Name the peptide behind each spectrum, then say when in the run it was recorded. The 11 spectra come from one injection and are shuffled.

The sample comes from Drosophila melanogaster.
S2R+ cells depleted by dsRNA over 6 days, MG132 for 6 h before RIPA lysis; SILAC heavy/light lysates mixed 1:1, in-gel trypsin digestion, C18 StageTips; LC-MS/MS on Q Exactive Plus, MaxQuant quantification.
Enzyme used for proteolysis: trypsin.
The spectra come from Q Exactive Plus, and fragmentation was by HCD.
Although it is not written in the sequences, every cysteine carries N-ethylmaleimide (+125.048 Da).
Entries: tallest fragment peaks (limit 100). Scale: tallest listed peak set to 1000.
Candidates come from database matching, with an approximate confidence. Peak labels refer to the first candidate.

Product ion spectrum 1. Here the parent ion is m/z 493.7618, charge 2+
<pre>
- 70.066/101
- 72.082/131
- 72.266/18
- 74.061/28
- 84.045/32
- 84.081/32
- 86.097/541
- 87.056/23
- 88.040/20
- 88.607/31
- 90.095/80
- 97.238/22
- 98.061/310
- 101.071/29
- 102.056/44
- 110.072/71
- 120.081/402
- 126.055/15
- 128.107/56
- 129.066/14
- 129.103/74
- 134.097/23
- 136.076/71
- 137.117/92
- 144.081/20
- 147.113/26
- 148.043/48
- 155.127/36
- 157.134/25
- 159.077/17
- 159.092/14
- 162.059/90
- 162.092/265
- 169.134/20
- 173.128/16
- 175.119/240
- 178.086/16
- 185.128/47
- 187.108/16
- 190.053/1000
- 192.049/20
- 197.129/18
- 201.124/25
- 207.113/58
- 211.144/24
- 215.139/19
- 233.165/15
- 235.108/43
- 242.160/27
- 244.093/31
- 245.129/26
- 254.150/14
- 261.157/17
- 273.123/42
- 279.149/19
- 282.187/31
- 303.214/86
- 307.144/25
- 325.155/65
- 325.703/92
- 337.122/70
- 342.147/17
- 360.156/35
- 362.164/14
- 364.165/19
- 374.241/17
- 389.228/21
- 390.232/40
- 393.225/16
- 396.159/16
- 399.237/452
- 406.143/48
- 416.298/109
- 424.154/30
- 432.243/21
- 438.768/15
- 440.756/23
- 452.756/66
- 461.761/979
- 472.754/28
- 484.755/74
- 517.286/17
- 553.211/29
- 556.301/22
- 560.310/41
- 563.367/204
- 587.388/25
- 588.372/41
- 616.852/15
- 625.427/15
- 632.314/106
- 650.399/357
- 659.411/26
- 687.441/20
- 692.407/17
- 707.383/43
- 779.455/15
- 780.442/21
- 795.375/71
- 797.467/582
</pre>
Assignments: {"84.081": "imm. K-NH3", "86.097": "imm. L/I", "120.081": "imm. F", "162.059": "a1", "175.119": "y1", "190.053": "b1", "207.113": "internal FS-CO", "235.108": "internal FS", "273.123": "b2-CH4SO", "282.187": "y4^2", "303.214": "y2", "325.703": "y5^2", "337.122": "b2", "360.156": "b3-CH4SO", "390.232": "y6-H2O^2", "396.159": "a3", "399.237": "y6^2", "406.143": "b3-H2O", "416.298": "y3", "424.154": "b3", "461.761": "parent-CH4SO^2", "484.755": "parent-H2O^2", "553.211": "b4-H2O", "563.367": "y4", "650.399": "y5", "779.455": "y6-H2O", "780.442": "y6-NH3", "795.375": "b6-NH3", "797.467": "y6"}
First choice: (ac)-M(ox)FSFLKR
Match confidence: firm
Eluted at 93.6 min

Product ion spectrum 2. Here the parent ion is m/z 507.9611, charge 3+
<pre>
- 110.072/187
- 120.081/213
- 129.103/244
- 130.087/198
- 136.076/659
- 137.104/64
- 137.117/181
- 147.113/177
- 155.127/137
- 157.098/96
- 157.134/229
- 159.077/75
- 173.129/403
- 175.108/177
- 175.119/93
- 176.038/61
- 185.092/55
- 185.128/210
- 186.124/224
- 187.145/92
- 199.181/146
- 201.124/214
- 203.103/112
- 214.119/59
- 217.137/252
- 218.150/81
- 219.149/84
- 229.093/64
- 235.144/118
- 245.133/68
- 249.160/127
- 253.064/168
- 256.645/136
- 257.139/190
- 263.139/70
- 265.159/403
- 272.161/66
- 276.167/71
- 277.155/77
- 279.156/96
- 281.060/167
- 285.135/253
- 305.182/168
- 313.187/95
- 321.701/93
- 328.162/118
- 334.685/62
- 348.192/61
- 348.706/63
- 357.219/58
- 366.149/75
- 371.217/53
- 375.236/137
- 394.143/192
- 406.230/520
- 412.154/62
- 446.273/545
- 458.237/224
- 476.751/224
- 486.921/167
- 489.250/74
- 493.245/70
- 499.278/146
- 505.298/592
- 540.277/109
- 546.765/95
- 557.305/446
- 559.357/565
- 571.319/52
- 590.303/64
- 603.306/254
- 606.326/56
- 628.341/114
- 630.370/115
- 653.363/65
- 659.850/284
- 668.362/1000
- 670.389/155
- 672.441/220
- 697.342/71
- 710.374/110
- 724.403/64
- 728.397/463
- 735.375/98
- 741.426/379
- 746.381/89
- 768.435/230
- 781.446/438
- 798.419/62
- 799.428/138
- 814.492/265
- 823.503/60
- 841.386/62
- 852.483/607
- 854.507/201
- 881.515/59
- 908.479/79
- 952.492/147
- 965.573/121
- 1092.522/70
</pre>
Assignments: {"129.103": "y1-H2O", "130.087": "y1-NH3", "136.076": "imm. Y", "147.113": "y1", "201.124": "y2-NH3", "218.150": "y2", "279.156": "b5^2", "305.182": "y3", "328.162": "internal NNV", "334.685": "y6^2", "348.192": "internal ALY", "371.217": "b7^2", "406.230": "y4", "458.237": "b4", "505.298": "y5", "540.277": "b5-NH3", "557.305": "b5", "653.363": "b6-NH3", "668.362": "y6", "670.389": "b6", "724.403": "b7-NH3", "741.426": "b7", "781.446": "y7", "852.483": "y8", "854.507": "b8", "965.573": "y9"}
First choice: TKNNVLALYVTSAK
Match confidence: firm
Eluted at 77.3 min

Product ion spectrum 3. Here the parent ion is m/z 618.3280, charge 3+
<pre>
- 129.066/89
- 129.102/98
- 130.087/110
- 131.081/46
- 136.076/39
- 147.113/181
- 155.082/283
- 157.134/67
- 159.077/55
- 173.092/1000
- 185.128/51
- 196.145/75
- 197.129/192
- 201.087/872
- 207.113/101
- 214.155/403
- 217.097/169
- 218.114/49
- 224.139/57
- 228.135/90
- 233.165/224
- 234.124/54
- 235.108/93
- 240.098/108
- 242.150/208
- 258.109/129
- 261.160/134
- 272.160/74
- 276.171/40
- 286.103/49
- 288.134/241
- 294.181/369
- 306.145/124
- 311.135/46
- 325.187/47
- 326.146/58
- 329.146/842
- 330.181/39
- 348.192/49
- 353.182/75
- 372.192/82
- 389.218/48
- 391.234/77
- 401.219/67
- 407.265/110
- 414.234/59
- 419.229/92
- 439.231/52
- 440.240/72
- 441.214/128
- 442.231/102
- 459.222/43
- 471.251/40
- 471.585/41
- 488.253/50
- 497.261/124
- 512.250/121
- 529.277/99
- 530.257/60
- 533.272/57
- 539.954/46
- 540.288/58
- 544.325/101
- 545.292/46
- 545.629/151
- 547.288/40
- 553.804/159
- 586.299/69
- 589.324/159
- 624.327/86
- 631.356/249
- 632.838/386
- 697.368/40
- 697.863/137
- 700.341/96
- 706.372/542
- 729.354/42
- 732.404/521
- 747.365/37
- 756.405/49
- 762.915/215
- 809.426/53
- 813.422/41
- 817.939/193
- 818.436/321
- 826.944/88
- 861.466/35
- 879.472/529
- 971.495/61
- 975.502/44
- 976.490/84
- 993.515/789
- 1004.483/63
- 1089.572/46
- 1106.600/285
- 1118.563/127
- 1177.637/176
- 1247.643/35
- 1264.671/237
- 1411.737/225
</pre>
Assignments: {"129.102": "y1-H2O", "130.087": "y1-NH3", "131.081": "internal SA-CO", "147.113": "y1", "157.134": "internal AL-CO", "159.077": "internal SA", "173.092": "a2", "185.128": "internal AL", "201.087": "b2", "207.113": "internal FS-CO", "214.155": "internal QI-CO", "217.097": "internal FS-H2O", "228.135": "internal LN", "233.165": "internal IF-CO", "235.108": "internal FS", "240.098": "internal EQ-H2O", "242.150": "internal QI", "258.109": "internal EQ", "261.160": "internal IF", "272.160": "internal SAL", "276.171": "y2-H2O", "288.134": "internal FSA-H2O", "294.181": "y2", "306.145": "internal FSA", "311.135": "b3-H2O", "326.146": "internal TSH", "329.146": "b3", "330.181": "internal IFS-H2O", "348.192": "internal IFS", "389.218": "internal QIF", "407.265": "y3", "414.234": "a4", "419.229": "internal IFSA", "439.231": "internal TSHI", "440.240": "y7^2", "442.231": "b4", "488.253": "y8-H2O^2", "497.261": "y8^2", "544.325": "y4", "545.292": "y9-NH3^2", "553.804": "y9^2", "589.324": "y10^2", "624.327": "y11-NH3^2", "631.356": "y5", "632.838": "y11^2", "697.368": "y12-H2O^2", "697.863": "y12-NH3^2", "706.372": "y12^2", "729.354": "b7-H2O", "732.404": "y6", "747.365": "b7", "762.915": "y13^2", "817.939": "y14-H2O^2", "818.436": "y14-NH3^2", "826.944": "y14^2", "861.466": "y7-H2O", "879.472": "y7", "975.502": "y8-H2O", "976.490": "y8-NH3", "993.515": "y8", "1089.572": "y9-NH3", "1106.600": "y9", "1177.637": "y10", "1247.643": "y11-NH3", "1264.671": "y11", "1411.737": "y12"}
First choice: AEQIFSALNFTSHIFK
Match confidence: firm
Eluted at 146.7 min

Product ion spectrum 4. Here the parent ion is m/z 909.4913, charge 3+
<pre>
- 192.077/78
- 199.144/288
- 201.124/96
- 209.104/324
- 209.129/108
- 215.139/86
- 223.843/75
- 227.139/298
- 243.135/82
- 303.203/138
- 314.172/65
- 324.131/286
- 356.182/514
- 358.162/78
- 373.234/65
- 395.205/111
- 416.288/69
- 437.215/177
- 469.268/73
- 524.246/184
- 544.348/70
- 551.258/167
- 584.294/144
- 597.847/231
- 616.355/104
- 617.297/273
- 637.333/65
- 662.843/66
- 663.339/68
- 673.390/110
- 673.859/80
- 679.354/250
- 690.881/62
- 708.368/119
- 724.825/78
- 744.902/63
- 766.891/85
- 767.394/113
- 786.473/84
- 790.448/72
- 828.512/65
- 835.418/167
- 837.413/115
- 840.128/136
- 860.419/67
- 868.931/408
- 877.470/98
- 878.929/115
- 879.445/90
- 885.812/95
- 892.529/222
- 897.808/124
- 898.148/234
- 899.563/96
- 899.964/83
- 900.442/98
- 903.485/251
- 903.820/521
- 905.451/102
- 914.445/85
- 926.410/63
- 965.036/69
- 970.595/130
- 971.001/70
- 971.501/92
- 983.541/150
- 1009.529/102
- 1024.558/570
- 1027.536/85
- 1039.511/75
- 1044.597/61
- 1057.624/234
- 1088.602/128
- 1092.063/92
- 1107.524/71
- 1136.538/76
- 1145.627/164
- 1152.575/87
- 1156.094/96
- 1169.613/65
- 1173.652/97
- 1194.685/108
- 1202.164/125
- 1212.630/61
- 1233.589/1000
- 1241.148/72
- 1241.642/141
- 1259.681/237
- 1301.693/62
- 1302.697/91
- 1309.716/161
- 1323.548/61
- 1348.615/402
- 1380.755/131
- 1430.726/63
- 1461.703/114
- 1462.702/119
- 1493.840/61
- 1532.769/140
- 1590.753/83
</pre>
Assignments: {"209.104": "b2", "215.139": "internal LE-CO", "243.135": "internal LE", "303.203": "y3", "324.131": "b3", "416.288": "y4", "437.215": "b4", "544.348": "y5", "551.258": "b5", "597.847": "y11^2", "673.390": "y6", "673.859": "b12^2", "679.354": "b6", "690.881": "y13^2", "766.891": "b14^2", "767.394": "b14^2 M+1", "786.473": "y7", "835.418": "b15^2", "840.128": "y23^3", "878.929": "b16^2", "885.812": "y24^3", "899.563": "y8", "903.485": "parent-H2O^3", "903.820": "parent-NH3^3", "905.451": "b8", "914.445": "b17^2", "970.595": "y9", "971.001": "b18^2", "971.501": "b18^2 M+1", "1024.558": "y19^2", "1027.536": "b19^2", "1057.624": "y10", "1088.602": "y20^2", "1092.063": "b20^2", "1145.627": "y21^2", "1156.094": "b21^2", "1194.685": "y11", "1202.164": "y22^2", "1212.630": "b22^2", "1241.148": "b23^2", "1241.642": "b23^2 M+1", "1259.681": "y23^2", "1309.716": "y12", "1380.755": "y13", "1493.840": "y14", "1532.769": "b14"}
First choice: AHDLNKPESQILADHSALLEQLGVK
Match confidence: firm
Eluted at 112.5 min

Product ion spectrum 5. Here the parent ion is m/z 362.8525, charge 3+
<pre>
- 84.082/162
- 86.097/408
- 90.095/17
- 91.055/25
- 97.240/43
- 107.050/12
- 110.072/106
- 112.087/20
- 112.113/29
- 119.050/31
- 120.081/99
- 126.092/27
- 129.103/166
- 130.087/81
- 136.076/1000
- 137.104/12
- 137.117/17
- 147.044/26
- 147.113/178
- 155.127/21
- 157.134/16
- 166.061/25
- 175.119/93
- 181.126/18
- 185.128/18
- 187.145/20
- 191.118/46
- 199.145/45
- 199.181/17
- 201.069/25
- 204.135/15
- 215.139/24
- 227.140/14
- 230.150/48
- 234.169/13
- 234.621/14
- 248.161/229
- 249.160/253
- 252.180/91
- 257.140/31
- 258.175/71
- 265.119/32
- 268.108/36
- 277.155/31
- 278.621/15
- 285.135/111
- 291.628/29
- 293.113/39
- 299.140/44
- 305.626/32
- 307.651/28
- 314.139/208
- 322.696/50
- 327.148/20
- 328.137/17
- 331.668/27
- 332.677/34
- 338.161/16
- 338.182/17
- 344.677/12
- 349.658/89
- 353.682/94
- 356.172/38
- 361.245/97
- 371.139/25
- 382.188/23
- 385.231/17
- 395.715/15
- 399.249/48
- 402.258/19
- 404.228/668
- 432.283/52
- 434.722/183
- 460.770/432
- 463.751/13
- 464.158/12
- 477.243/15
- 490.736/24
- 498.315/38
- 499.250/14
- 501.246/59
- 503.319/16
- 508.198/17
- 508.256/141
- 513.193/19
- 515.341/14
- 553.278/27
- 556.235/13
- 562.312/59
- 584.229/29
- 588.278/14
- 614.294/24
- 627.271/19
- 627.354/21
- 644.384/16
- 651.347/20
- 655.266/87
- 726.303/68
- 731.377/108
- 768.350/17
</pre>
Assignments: {"84.082": "imm. K-NH3", "86.097": "imm. L/I", "110.072": "imm. H", "120.081": "imm. F", "129.103": "y1-H2O", "130.087": "y1-NH3", "147.113": "y1", "181.126": "y3^2", "191.118": "a2", "230.150": "y2-H2O", "248.161": "y2", "328.137": "b5^2", "338.161": "b3-H2O", "356.172": "b3", "361.245": "y3", "371.139": "internal CAA", "432.283": "y4", "434.722": "y7^2", "499.250": "y8-H2O^2", "503.319": "y5", "508.198": "internal HCAA", "508.256": "y8^2", "513.193": "internal FHC", "556.235": "a4", "584.229": "b4", "627.271": "a5", "655.266": "b5", "726.303": "b6", "731.377": "y6"}
First choice: AFHCAAITK
Match confidence: firm
Eluted at 50.8 min

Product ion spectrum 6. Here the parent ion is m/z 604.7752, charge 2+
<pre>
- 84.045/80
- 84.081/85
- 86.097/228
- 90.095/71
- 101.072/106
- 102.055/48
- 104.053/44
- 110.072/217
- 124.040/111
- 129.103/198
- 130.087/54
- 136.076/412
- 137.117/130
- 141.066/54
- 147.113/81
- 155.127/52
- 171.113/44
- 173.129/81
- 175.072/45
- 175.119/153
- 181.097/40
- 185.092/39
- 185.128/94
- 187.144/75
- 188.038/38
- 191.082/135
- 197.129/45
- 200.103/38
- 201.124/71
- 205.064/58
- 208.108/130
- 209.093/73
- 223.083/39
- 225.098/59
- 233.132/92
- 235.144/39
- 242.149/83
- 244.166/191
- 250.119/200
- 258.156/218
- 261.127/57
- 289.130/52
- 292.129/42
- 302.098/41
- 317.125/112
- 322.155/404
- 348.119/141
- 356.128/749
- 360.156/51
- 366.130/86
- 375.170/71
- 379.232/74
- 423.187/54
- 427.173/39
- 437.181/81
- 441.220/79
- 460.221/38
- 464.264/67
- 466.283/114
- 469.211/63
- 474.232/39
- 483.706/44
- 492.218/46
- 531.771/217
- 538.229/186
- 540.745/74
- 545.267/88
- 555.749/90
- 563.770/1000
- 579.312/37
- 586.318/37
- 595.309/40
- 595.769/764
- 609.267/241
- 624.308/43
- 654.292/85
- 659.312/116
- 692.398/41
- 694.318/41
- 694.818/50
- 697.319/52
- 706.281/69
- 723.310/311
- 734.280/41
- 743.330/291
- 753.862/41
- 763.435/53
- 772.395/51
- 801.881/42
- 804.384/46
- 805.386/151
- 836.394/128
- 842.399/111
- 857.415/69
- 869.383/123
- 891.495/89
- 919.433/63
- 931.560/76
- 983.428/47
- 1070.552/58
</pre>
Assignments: {"84.045": "imm. Q-NH3", "86.097": "imm. L/I", "101.072": "a1", "104.053": "imm. M", "175.119": "y1", "208.108": "b2-H2O", "209.093": "b2-NH3", "258.156": "y2-CH4SO", "322.155": "y2", "356.128": "b3-NH3", "375.170": "internal M(ox)LN", "437.181": "y3", "460.221": "y8-CH4SO^2", "469.211": "b4-NH3", "474.232": "y4-CH4SO", "483.706": "y8-NH3^2", "492.218": "y8^2", "538.229": "y4", "540.745": "y9^2", "545.267": "y5-CH4SO", "595.769": "parent-H2O^2", "609.267": "y5", "654.292": "b6-NH3", "659.312": "y6-CH4SO", "706.281": "y6-NH3", "723.310": "y6", "772.395": "y7-CH4SO", "836.394": "y7", "869.383": "b8-H2O", "919.433": "y8-CH4SO", "983.428": "y8"}
First choice: QPM(ox)LNATDM(ox)R
Match confidence: firm
Eluted at 28.8 min

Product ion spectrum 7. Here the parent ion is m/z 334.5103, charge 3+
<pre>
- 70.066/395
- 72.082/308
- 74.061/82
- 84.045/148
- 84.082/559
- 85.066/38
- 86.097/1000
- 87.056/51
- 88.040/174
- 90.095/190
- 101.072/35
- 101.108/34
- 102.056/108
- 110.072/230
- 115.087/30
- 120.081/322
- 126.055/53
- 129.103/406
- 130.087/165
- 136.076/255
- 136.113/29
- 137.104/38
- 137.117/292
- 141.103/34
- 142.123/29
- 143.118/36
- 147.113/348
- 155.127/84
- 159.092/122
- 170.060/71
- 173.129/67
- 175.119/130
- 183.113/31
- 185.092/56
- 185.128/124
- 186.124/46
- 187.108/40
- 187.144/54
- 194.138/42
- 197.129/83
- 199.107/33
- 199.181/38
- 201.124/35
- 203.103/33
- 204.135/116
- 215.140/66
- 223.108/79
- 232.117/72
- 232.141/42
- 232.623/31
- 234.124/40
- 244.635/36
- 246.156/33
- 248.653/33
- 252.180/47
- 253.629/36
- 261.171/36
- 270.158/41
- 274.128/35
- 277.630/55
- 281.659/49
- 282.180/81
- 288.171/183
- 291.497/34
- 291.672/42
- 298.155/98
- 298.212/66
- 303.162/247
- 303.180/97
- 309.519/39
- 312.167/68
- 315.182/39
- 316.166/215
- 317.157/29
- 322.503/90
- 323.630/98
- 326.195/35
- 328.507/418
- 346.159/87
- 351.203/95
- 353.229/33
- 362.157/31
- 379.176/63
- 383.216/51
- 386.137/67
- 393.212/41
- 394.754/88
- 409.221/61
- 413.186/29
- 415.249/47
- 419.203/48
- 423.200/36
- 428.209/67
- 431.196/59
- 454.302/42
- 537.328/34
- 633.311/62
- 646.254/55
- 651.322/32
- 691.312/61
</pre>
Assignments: {"74.061": "y1^2", "84.045": "imm. E-H2O", "84.082": "imm. K-NH3", "86.097": "imm. L/I", "88.040": "imm. D", "101.108": "imm. K", "102.056": "a1", "110.072": "imm. H", "120.081": "imm. F", "129.103": "y1-H2O", "130.087": "y1-NH3", "147.113": "y1", "186.124": "y2-H2O", "187.108": "y2-NH3", "204.135": "y2", "215.140": "a2", "244.635": "y4^2", "291.497": "y7^3", "317.157": "b5-H2O^2", "328.507": "parent-H2O^3", "351.203": "y3", "419.203": "b7-H2O^2", "428.209": "b7^2", "633.311": "b5-H2O", "651.322": "b5"}
First choice: ELRDHFGK
Match confidence: good
Eluted at 19.2 min

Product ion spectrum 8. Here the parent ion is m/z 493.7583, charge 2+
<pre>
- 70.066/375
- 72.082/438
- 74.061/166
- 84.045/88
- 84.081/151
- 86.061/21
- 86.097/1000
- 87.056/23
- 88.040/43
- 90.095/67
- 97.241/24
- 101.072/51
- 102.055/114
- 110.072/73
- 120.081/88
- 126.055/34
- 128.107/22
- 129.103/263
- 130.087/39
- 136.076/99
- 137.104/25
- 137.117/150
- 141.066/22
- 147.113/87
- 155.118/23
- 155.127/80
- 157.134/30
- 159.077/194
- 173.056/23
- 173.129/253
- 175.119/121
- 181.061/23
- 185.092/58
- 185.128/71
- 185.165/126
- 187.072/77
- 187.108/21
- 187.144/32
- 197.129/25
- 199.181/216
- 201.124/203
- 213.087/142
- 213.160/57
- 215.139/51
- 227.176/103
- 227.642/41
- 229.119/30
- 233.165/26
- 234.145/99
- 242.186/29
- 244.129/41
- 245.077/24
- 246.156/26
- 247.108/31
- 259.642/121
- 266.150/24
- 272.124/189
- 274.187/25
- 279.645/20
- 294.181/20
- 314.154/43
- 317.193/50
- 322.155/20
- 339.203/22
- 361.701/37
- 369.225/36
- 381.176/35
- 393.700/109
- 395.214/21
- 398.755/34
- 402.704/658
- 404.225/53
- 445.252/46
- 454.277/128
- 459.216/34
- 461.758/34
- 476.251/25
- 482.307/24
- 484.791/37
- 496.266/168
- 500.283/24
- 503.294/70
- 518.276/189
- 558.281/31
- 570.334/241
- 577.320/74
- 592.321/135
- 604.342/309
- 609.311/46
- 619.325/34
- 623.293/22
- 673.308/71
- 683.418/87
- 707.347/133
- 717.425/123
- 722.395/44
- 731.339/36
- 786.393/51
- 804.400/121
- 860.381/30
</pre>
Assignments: {"72.082": "imm. V", "86.097": "imm. L/I", "88.040": "imm. D", "110.072": "imm. H", "173.129": "a2", "175.119": "y1", "201.124": "b2", "279.645": "y4^2", "322.155": "y2", "361.701": "y6-CH4SO^2", "393.700": "y6^2", "395.214": "y3-CH4SO", "459.216": "y3", "461.758": "parent-CH4SO^2", "558.281": "y4", "609.311": "y5-CH4SO", "673.308": "y5", "722.395": "y6-CH4SO", "786.393": "y6"}
First choice: SLLDVHM(ox)R
Match confidence: firm
Eluted at 41.0 min

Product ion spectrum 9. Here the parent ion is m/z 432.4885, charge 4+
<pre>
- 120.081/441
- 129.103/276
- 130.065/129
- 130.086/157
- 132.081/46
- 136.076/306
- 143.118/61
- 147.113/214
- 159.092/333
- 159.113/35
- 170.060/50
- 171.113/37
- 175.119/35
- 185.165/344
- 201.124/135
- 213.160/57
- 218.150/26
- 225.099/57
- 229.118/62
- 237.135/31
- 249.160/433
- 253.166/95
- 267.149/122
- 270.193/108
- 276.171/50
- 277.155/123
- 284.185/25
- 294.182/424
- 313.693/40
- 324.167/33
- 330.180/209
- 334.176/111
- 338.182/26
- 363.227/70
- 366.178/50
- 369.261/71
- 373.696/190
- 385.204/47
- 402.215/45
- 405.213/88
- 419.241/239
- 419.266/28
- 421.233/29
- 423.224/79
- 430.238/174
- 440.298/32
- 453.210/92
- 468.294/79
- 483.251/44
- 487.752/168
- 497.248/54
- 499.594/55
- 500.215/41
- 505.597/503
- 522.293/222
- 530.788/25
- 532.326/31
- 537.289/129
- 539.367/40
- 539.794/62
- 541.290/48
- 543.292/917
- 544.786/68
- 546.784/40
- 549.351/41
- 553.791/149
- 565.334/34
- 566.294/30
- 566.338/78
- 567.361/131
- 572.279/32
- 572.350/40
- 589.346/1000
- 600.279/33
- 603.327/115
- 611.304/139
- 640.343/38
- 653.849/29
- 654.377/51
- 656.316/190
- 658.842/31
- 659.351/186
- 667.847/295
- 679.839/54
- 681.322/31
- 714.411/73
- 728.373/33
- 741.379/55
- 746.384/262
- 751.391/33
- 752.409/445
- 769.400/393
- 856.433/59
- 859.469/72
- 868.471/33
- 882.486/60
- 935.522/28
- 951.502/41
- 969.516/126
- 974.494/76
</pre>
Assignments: {"120.081": "imm. F", "129.103": "y1-H2O", "130.086": "y1-NH3", "147.113": "y1", "159.092": "imm. W", "185.165": "a2", "201.124": "internal LS", "213.160": "b2", "225.099": "internal SH", "229.118": "internal DL", "237.135": "internal HV", "270.193": "internal IR", "276.171": "y2-H2O", "277.155": "y2-NH3", "284.185": "b5^2", "294.182": "y2", "324.167": "internal SHV", "330.180": "y5^2", "338.182": "internal LSH", "366.178": "internal HVE", "369.261": "b3", "373.696": "y6^2", "405.213": "y3-H2O", "421.233": "y7-H2O^2", "423.224": "y3", "430.238": "y7^2", "453.210": "internal DLSH", "468.294": "internal IRPT", "487.752": "y8^2", "500.215": "internal PTWD", "505.597": "y12^3", "522.293": "y4", "539.367": "a5", "541.290": "internal RPTW", "543.292": "y13^3", "549.351": "b5-H2O", "567.361": "b5", "572.279": "y9-NH3^2", "603.327": "b10^2", "659.351": "y5", "679.839": "y11^2", "728.373": "y6-H2O", "746.384": "y6", "859.469": "y7", "868.471": "b7", "974.494": "y8"}
First choice: VIRPTWDLSHVEFK
Match confidence: firm
Eluted at 98.4 min

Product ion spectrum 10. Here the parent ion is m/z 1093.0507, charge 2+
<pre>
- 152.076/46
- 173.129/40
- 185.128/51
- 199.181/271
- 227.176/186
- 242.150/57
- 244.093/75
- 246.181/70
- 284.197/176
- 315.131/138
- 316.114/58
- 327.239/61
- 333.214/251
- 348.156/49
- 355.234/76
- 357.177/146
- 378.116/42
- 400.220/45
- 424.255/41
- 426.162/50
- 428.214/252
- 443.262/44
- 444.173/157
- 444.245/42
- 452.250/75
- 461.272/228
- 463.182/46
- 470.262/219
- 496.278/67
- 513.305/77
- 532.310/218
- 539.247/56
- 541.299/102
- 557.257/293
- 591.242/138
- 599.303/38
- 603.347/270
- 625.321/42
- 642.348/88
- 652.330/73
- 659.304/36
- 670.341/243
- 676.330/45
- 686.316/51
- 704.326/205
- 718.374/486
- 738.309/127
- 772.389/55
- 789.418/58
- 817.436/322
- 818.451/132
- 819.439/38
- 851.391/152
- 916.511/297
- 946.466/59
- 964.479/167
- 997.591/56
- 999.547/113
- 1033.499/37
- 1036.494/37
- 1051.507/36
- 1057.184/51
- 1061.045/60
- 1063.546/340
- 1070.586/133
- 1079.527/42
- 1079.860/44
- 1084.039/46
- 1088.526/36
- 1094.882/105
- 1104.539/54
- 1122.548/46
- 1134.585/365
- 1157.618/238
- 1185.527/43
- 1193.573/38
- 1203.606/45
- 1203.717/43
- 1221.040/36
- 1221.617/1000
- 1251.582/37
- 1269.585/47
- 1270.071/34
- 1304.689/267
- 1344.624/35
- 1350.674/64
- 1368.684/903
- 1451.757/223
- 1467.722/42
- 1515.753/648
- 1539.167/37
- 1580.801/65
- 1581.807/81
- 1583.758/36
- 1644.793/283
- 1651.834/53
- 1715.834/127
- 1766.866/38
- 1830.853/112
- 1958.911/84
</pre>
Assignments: {"199.181": "a2", "227.176": "b2", "242.150": "internal IGA", "244.093": "internal GAD", "246.181": "y2", "284.197": "b3", "315.131": "internal GADA", "316.114": "internal DAE", "327.239": "a4", "333.214": "y3", "348.156": "internal AEF", "355.234": "b4", "357.177": "internal IGAD", "443.262": "y4-H2O", "444.245": "y4-NH3", "452.250": "b5-H2O", "461.272": "y4", "463.182": "internal DAEF", "470.262": "b5", "513.305": "a6", "532.310": "y5", "541.299": "b6", "603.347": "y6", "642.348": "a7", "652.330": "b7-H2O", "670.341": "b7", "676.330": "y13-NH3^2", "718.374": "y7", "817.436": "y8", "916.511": "y9", "946.466": "b9-H2O", "964.479": "b9", "999.547": "y10-CH4SO", "1033.499": "b10-H2O", "1051.507": "b10", "1061.045": "parent-CH4SO^2", "1063.546": "y10", "1070.586": "y11-CH4SO", "1084.039": "parent-H2O^2", "1104.539": "b11-H2O", "1122.548": "b11", "1134.585": "y11", "1157.618": "y12-CH4SO", "1203.606": "y12-H2O", "1221.617": "y12", "1251.582": "b12-H2O", "1269.585": "b12", "1304.689": "y13-CH4SO", "1350.674": "y13-H2O", "1368.684": "y13", "1451.757": "y14-CH4SO", "1467.722": "b14", "1515.753": "y14", "1580.801": "y15-CH4SO", "1581.807": "y15-CH4SO M+1", "1644.793": "y15", "1651.834": "y16-CH4SO", "1715.834": "y16", "1766.866": "y17-CH4SO", "1830.853": "y17", "1958.911": "y19"}
First choice: IIGADAEFFSAM(ox)VVDAAQSVK
Match confidence: firm
Eluted at 147.8 min

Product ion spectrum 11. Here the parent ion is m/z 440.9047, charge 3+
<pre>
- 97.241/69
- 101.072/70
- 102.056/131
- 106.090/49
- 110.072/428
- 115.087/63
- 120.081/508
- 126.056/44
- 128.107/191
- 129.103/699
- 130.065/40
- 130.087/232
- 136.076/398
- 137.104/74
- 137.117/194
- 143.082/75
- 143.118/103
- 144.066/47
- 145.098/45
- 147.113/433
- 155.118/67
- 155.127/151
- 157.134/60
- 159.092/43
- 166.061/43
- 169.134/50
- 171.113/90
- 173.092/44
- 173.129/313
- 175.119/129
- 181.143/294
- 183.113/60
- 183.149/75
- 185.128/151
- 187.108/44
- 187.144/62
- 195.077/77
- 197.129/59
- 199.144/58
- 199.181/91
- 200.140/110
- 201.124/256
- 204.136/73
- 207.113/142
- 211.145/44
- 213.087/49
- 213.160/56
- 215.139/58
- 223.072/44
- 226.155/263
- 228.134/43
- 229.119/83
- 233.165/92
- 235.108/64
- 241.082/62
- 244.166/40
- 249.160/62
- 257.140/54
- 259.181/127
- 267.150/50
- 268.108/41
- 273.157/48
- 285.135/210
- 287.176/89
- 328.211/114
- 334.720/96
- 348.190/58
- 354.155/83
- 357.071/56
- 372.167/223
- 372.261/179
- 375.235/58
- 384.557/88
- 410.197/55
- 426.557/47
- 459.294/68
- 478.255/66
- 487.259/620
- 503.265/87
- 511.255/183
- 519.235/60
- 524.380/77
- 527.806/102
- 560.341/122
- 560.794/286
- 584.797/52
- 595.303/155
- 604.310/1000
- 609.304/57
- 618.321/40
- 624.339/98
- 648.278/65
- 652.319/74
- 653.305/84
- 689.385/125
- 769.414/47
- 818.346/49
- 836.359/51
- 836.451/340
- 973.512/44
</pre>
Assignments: {"102.056": "imm. E", "110.072": "imm. H", "120.081": "imm. F", "129.103": "y1-H2O", "130.087": "y1-NH3", "147.113": "y1", "173.129": "a2", "183.113": "b2-H2O", "201.124": "b2", "207.113": "internal SF-CO", "226.155": "internal PK", "235.108": "internal SF", "257.140": "internal FH-CO", "285.135": "internal FH", "348.190": "b3", "354.155": "internal SFH-H2O", "372.167": "internal SFH", "372.261": "y3", "459.294": "y4", "478.255": "y8-H2O^2", "487.259": "y8^2", "519.235": "internal SFHF", "560.341": "y5", "560.794": "y9^2", "595.303": "y10-H2O^2", "604.310": "y10^2", "689.385": "y6", "836.451": "y7", "973.512": "y8"}
First choice: LSFHFETSPKK
Match confidence: firm
Eluted at 54.6 min